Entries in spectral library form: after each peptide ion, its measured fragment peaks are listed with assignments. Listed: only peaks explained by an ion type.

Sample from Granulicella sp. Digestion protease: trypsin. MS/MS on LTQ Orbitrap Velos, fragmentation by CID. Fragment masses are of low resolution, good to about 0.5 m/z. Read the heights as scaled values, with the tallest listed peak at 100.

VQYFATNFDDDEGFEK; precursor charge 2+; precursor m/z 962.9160
391.17	20	b3
480.17	18	y4
510.24	13	a4
538.26	4	b4
581.31	6	a5
609.28	39	y5 or b5
692.29	15	b6-H2O
724.33	30	y6
806.39	14	b7-H2O
824.40	8	b7
839.31	28	y7
840.45	82	y14-H2O 2+
849.42	85	y14 2+
913.54	15	y15 2+
936.39	20	y8-H2O
937.39	13	y8-H2O iso1
954.31	18	y8
1086.48	8	b9
1101.42	94	y9
1102.42	28	y9 iso1
1201.42	8	b10
1202.49	5	b10 iso1
1215.53	100	y10
1216.48	42	y10 iso1
1316.54	89	y11
1317.57	56	y11 iso1
1369.53	13	y12-H2O
1370.48	15	y12-NH3
1387.61	89	y12
1388.66	27	y12 iso1
1445.59	7	b12
1516.62	7	y13-H2O
1534.74	54	y13
1535.64	30	y13 iso1
1632.74	15	b14-NH3
1697.75	64	y14
1698.77	31	y14 iso1
1778.73	7	b15
1779.66	7	b15 iso1
Estimated probability: 99%

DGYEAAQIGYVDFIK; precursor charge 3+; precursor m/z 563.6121
336.09	10	b3
368.26	12	b7 2+
407.36	6	y3
421.33	21	y7 2+
424.63	22	b8 2+
453.33	40	b9 2+
465.08	11	b4
466.22	4	b4 iso1
478.05	46	y8 2+
518.25	4	b5-H2O
522.26	29	y4
523.34	13	y4 iso1
534.62	8	b10 2+
536.33	11	b5
577.53	10	y10 2+
589.28	6	b6-H2O
607.37	27	b6
613.14	15	y11 2+
621.40	36	y5
622.50	13	y5 iso1
677.56	22	y12 2+
735.32	88	b7
736.38	21	b7 iso1
759.16	12	y13 2+
771.85	4	b14 2+
784.46	60	y6
785.45	23	y6 iso1
841.49	100	y7
842.47	41	y7 iso1
848.40	16	b8
905.38	18	b9
906.46	7	b9 iso1
954.58	16	y8
955.59	10	y8 iso1
1068.54	8	b10
Estimated probability: 99%

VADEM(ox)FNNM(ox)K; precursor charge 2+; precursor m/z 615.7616
286.15	14	b3
294.12	9	y2
408.25	29	y3
409.13	11	y3 iso1
415.13	12	b4
504.25	4	y4-H2O
505.24	8	y4-NH3
522.11	68	y4
523.25	11	y4 iso1
530.83	100	y8 2+
534.26	12	a5
544.24	5	b5-H2O
562.35	29	b5
566.21	52	y9 2+
606.65	39	p-H2O 2+
652.31	8	y5-NH3
669.30	76	y5
670.31	20	y5 iso1
709.28	9	b6
806.33	10	b7-NH3
816.34	44	y6
817.32	22	y6 iso1
823.47	18	b7
824.32	6	b7 iso1
920.36	5	b8-NH3
945.37	21	y7
1060.49	48	y8
1061.50	29	y8 iso1
1067.39	5	b9-NH3
1084.52	10	b9
1085.54	5	b9 iso1
1131.57	5	y9
Estimated probability: 99%